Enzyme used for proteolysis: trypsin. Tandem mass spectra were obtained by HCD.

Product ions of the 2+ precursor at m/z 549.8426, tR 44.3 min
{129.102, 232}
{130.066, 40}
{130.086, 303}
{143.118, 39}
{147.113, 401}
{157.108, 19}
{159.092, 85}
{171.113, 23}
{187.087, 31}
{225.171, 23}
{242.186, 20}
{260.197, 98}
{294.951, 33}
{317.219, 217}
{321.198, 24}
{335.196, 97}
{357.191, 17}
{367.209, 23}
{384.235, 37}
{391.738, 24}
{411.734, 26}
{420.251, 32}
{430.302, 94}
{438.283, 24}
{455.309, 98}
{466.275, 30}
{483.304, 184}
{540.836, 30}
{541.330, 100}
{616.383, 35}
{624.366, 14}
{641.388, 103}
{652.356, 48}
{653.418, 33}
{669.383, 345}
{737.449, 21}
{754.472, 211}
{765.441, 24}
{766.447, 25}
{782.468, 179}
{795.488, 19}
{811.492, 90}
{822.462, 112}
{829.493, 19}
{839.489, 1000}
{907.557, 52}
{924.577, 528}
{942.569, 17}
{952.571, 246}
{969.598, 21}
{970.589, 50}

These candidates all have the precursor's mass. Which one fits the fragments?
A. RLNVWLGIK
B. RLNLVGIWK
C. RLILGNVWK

A fits best.

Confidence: almost certain, 99%
Peak annotations: 839.489 (b7) | 924.577 (a8) | 147.113 (y1) | 669.383 (b5) | 130.086 (y1-NH3) | 952.571 (b8) | 129.102 (y1-H2O) | 317.219 (y3) | 754.472 (a6) | 483.304 (b4) | 782.468 (b6) | 822.462 (b7-NH3) | 641.388 (a5) | 541.330 (prec-NH3++) | 455.309 (a4) | 260.197 (y2) | 335.196 (b5++) | 430.302 (y4) | 811.492 (a7) | 159.092 (Imm-W) | 652.356 (b5-NH3) | 143.118 (internal LG-CO) | 384.235 (b3) | 616.383 (y5) | 420.251 (b7++) | 466.275 (b4-NH3) | 540.836 (prec-H2O++) | 411.734 (b7-NH3++) | 391.738 (b6++) | 765.441 (b6-NH3) | 171.113 (internal LG) | 367.209 (b3-NH3) | 242.186 (y2-H2O) | 829.493 (y7) | 942.569 (y8) | 357.191 (internal WLG)